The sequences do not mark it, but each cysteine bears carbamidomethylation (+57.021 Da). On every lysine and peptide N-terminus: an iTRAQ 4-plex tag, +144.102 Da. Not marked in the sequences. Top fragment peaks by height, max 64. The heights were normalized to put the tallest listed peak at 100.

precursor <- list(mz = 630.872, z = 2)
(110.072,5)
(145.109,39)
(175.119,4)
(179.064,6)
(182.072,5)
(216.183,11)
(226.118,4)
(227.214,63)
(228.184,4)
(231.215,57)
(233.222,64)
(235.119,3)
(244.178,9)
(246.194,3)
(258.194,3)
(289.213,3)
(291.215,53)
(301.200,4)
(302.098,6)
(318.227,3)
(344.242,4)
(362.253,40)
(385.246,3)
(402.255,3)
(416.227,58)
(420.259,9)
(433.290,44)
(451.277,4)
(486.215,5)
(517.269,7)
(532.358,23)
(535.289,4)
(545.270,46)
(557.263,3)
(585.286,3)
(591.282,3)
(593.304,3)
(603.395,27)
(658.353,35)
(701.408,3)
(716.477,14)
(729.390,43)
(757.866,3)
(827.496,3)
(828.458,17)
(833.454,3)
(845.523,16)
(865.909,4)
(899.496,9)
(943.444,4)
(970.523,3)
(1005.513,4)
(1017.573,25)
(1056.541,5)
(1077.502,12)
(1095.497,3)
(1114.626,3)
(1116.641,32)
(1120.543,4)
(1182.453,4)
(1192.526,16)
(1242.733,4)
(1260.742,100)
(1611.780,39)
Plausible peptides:
* VGDELAVAAK | 0.99
Modified residues: only the fixed ones
Elemental formula: C50[13C]6H97N13[15N]2O17
Share of listed intensity explained: 60%
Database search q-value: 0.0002
Source protein: Isoleucine--tRNA ligase (ileS, Q5FAF5)
Order not shown by the fragments: none
Identified fragments: 145.109 is intact tag, 216.183 is a1, 244.178 is b1, 291.215 is y1, 301.200 is b2, 302.098 is GDE internal, 344.242 is y2-H2O, 362.253 is y2, 416.227 is b3, 433.290 is y3, 532.358 is y4, 545.270 is b4, 603.395 is y5, 658.353 is b5, 716.477 is y6, 729.390 is b6, 828.458 is b7, 845.523 is y7, 899.496 is b8, 1017.573 is y9, 1260.742 is p

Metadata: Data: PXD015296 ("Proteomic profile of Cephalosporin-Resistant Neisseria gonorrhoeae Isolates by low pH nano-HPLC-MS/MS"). Sample species: Neisseria gonorrhoeae. Sample details: material: cells; medium: GC agar; time: 20 h growth; extract: whole-cell lysate, tryptic peptides; itraq channels: reference strain ATCC 49226 (114) and three cephalosporin-resistant clinical isolates (115, 116, 117). Protein digestion was performed with trypsin. What were the spectra measured on? Q Exactive.